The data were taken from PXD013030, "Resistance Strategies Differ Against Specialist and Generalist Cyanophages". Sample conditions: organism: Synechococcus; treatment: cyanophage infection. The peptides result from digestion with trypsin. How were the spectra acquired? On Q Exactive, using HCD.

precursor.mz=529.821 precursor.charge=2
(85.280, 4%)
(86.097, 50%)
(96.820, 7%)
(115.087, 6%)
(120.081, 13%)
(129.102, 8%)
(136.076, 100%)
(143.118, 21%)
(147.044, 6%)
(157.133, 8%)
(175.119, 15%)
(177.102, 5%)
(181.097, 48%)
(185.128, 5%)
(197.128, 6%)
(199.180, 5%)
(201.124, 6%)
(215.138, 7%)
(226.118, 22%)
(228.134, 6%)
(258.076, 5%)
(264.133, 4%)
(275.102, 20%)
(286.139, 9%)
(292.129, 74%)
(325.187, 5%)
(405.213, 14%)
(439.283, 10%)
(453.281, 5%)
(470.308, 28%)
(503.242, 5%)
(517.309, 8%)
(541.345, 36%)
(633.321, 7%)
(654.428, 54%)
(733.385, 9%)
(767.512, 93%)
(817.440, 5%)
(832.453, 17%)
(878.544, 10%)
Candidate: YQLLAPVVR (99%)
Elemental formula: C50H83N13O12
Calculated mass: 1057.6284 Da
Explained intensity: 68%
Bond coverage: 5 of 8
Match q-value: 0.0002
Neutral mass: 1057.627 Da
Assigned peaks: 175.119: y1 +R, 470.308: y4 +PVV, 541.345: y5 +A, 654.428: y6 +L, 767.512: y7 +L, 292.129: b2 +YQ, 405.213: b3 +L, 453.281: y4-NH3, 878.544: y8-NH3, 275.102: b2-NH3, 264.133: a2, 157.133: LA-CO internal, 185.128: LA internal, 197.128: PV internal, 86.097: Imm-L/I, 136.076: Imm-Y